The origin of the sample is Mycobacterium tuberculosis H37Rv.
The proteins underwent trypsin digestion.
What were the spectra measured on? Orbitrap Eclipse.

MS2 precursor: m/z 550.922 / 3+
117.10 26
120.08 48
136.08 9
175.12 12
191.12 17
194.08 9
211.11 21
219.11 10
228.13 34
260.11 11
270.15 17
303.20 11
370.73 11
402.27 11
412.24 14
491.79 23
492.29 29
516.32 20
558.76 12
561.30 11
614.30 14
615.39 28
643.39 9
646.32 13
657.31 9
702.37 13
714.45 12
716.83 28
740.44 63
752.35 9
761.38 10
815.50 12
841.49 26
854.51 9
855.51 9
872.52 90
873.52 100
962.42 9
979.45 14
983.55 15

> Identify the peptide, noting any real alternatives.
FASGATHW[Dioxidation]AEGETVR, probability 90%

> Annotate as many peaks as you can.
120.08,immonium F
175.12,y1
191.12,a2
219.11,b2
558.76,y9++
561.30,y5
716.83,y13++
752.35,y14++
761.38,y7
962.42,y8-NH3
979.45,y8

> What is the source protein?
Pyruvate kinase (pyk, P9WKE5), residues 78 to 92.

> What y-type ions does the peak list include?
y1, y5, y7, y8, y9, y13 and y14.